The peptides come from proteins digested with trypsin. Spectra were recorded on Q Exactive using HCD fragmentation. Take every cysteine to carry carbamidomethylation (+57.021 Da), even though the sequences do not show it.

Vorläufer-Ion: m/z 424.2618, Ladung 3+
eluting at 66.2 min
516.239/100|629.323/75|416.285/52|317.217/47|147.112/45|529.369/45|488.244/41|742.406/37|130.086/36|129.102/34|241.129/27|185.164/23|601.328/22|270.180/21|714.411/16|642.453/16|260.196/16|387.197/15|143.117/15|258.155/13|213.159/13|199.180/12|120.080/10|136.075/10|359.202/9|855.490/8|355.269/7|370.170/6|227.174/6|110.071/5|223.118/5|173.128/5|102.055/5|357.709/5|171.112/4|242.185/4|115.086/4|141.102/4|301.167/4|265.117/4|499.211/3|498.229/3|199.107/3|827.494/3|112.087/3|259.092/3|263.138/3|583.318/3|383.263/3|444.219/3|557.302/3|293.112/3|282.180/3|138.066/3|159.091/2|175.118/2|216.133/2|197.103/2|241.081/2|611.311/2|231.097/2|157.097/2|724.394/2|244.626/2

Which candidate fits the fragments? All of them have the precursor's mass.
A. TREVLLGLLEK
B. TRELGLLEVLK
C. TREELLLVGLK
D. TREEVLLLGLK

C; TREELLLVGLK.

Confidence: 0.99
Assigned peaks: 147.112: y1, 260.196: y2, 317.217: y3, 416.285: y4, 529.369: y5, 642.453: y6, 258.155: b2, 387.197: b3, 516.239: b4, 629.323: b5, 742.406: b6, 855.490: b7, 129.102: y1-H2O, 130.086: y1-NH3, 242.185: y2-H2O, 241.129: b2-NH3, 370.170: b3-NH3, 498.229: b4-H2O, 499.211: b4-NH3, 611.311: b5-H2O, 724.394: b6-H2O, 359.202: a3, 488.244: a4, 601.328: a5, 714.411: a6, 827.494: a7, 143.117: GL-CO internal, 157.097: VG internal, 171.112: GL internal, 185.164: LV-CO internal, 199.180: LL-CO internal, 213.159: LV internal, 227.174: LL internal, 231.097: EE-CO internal, 241.081: EE-H2O internal, 259.092: EE internal, 270.180: LVG internal, 383.263: LLVG internal, 102.055: Imm-E, 112.087: Imm-R-NH3